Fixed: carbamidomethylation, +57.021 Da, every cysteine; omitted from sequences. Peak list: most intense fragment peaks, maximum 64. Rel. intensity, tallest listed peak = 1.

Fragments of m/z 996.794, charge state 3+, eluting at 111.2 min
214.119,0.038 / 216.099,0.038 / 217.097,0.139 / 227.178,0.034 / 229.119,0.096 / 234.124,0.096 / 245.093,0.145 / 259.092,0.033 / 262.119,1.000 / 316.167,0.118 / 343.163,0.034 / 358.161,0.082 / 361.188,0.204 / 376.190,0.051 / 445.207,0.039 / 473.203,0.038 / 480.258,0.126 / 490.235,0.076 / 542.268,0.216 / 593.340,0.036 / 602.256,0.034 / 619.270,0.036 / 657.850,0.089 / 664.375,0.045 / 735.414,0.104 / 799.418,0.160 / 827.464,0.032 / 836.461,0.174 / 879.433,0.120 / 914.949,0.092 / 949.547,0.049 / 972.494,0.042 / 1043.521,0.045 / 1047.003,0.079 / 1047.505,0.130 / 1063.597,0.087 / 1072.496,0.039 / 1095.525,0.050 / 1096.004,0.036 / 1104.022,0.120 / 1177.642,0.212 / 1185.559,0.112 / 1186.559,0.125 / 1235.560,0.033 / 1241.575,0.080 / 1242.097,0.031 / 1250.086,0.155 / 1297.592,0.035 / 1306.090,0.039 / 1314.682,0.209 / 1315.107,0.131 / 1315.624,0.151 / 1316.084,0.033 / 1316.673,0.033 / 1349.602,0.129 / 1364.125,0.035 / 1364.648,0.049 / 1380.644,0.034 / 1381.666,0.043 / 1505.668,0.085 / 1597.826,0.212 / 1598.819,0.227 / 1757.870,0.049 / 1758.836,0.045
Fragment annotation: b2 262.119 | y14 isotope 1598.819 | y11 1177.642 | y14 1597.826 | y12 1314.682 | b3 361.188 | y8 836.461 | y14++ 799.418 | y21++ 1250.086 | b2-NH3 245.093 | y18++ isotope 1047.505 | y4 480.258 | y15++ 879.433 | y19++ 1104.022 | y20++ 1185.559 | y7 735.414 | internal VE 229.119 | a2 234.124 | y16++ 914.949 | y12++ 657.850 | y10 1063.597 | internal VEE 358.161 | y21-NH3++ 1241.575 | y18++ 1047.003 | b4 490.235 | y19-NH3++ 1095.525 | y9 949.547 | y15 1757.870 | y6 664.375 | y22-NH3++ 1306.090 | internal NT 216.099 | b4-NH3 473.203 | internal NV 214.119 | y5 593.340 | b5 619.270 | y23++ 1364.125 | b5-NH3 602.256 | internal NVE 343.163 | internal EE 259.092
First choice: FNVEEYNTYACPWHNNLTAAIASFR
Confidence: 99%
Other contenders: none close
Modified residues: only the fixed ones
Share of listed intensity explained: 73%
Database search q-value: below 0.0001
Species: Paracoccus denitrificans
Measured neutral mass: 2987.360 Da
Order not fixed by the main ion series: F1-N2, T8-Y9, P12-W13, A22-R25

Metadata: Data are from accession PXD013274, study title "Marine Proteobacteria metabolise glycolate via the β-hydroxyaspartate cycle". The origin of the sample is Paracoccus denitrificans PD1222. Sample conditions: strain: PD1222; material: cells; time: mid-exponential phase; extract: SDS lysate, tryptic peptides (SP3). Protein cleavage by trypsin. Spectrometer: Q Exactive.